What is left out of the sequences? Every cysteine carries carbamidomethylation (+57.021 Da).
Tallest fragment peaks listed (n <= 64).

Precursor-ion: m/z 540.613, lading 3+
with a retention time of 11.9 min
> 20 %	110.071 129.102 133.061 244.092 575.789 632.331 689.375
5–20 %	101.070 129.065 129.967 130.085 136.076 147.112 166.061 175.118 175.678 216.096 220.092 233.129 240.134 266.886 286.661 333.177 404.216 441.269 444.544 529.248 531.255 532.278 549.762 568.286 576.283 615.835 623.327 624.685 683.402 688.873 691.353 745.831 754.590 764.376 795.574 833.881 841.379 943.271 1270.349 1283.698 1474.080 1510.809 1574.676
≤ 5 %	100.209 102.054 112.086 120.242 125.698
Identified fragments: 147.11 y1, 333.18 y3, 404.22 y4, 532.28 y9^2, 575.79 y10^2, 632.33 y11^2, 688.87 y12^2, 244.09 b2, 129.10 y1-H2O, 130.09 y1-NH3, 623.33 y11-H2O^2, 216.10 a2, 101.07 Q immonium, 102.05 E immonium, 110.07 H immonium, 112.09 R-NH3 immonium, 689.38 y12^2+i
Putative peptide: DQLISHQRTHAGEK
Probability correct: 0.99
Modified residues: none | Chemical formula: C67H110N24O23 | Calculated mass: 1618.8176 Da | Matched intensity: 51%

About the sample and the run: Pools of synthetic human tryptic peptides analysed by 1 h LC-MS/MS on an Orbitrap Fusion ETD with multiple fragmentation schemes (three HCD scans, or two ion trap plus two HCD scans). Experimental condition: run type: standard. Note that fragmentation was by HCD. Material: synthetic peptides.